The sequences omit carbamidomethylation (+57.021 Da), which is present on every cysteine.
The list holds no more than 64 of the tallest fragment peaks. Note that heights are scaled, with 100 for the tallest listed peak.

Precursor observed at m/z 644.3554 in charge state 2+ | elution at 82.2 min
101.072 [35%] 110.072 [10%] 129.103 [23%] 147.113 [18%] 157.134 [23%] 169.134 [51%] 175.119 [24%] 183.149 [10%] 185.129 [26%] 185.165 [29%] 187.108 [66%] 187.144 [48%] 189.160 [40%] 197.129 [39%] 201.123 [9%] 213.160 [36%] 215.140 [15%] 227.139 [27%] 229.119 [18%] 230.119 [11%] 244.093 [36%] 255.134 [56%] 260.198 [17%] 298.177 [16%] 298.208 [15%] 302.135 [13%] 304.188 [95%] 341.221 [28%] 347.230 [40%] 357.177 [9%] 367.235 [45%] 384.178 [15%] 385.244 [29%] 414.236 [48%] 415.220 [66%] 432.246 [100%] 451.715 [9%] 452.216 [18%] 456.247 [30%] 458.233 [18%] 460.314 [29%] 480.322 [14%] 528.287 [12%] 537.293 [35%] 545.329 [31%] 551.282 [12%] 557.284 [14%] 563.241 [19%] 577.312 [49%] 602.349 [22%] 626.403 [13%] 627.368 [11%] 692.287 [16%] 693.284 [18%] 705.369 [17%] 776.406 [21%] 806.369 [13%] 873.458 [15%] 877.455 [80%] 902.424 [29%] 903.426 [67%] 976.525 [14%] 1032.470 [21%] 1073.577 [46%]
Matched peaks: 175.119 y1 +R, 577.312 y5, 705.369 y6 +Q, 776.406 y7 +A, 877.455 y8 +T, 976.525 y9 +V, 1073.577 y10 +P, 537.293 y10++, 215.140 b2 +TL, 528.287 y10-H2O++, 197.129 b2-H2O, 187.144 a2, 298.177 int(PVT), 101.072 Imm-Q
Call: TLPVTAQPAAYR - 0.99
Mods: none; Calculated mass: 1286.6983 Da; Share of listed intensity explained: 24%; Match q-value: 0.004; Taxon: Gallus gallus; Residues whose order the peaks leave open: T1-L2, P8-Y11

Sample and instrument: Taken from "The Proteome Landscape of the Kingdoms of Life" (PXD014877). Recorded for this sample: organism: Gallus gallus; fraction: high-pH fraction 7. Peptides were produced with trypsin as the protease. The measurements used Q Exactive as the mass spectrometer and HCD for fragmentation.